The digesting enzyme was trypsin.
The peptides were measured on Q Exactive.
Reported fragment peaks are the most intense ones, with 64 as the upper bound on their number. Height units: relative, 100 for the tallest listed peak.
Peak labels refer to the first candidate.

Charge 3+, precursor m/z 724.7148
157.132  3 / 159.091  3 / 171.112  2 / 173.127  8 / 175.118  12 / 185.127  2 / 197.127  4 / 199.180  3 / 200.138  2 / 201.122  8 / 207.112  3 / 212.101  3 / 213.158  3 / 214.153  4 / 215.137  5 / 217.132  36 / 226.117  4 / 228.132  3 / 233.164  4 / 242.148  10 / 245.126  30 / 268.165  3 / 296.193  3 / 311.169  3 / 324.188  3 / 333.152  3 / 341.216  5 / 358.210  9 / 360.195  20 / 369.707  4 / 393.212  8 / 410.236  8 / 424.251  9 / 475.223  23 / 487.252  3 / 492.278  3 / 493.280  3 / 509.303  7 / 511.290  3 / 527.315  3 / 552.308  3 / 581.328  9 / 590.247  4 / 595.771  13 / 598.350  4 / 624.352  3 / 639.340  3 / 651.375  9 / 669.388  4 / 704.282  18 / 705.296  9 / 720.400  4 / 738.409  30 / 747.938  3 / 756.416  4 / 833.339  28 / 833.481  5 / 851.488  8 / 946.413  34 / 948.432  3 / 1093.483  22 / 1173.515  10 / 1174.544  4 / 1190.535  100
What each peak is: internal-VA at 171.112, internal-SL-CO at 173.127, y1 at 175.118, internal-SL at 201.122, internal-LV at 213.158, a2 at 214.153, internal-PF-CO at 217.132, b2 at 242.148, internal-PF at 245.126, b3-NH3 at 324.188, b3 at 341.216, internal-IPF at 358.210, y3 at 360.195, b4-H2O at 410.236, y4 at 475.223, internal-PFLE at 487.252, b5-H2O at 509.303, b5 at 527.315, b6-NH3 at 581.328, y5 at 590.247, y10++ at 595.771, b6 at 598.350, b7-H2O at 651.375, b7 at 669.388, y6 at 704.282, b8-H2O at 738.409, b8 at 756.416, y7 at 833.339, b9-H2O at 851.488, y8 at 946.413, y9 at 1093.483, y10-NH3 at 1173.515, y10 at 1190.535
Best hit: QLVSVAASLIPFLENDDANR
Confidence in the match: 99%
Modifications: none | Calculated monoisotopic mass: 2171.1222 Da | Precursor mass error: +0.1 ppm | Share of listed intensity explained: 80% | Bond coverage: 15 of 19 | Order not shown by the fragments: Q1-L2, S4-V5, A18-N19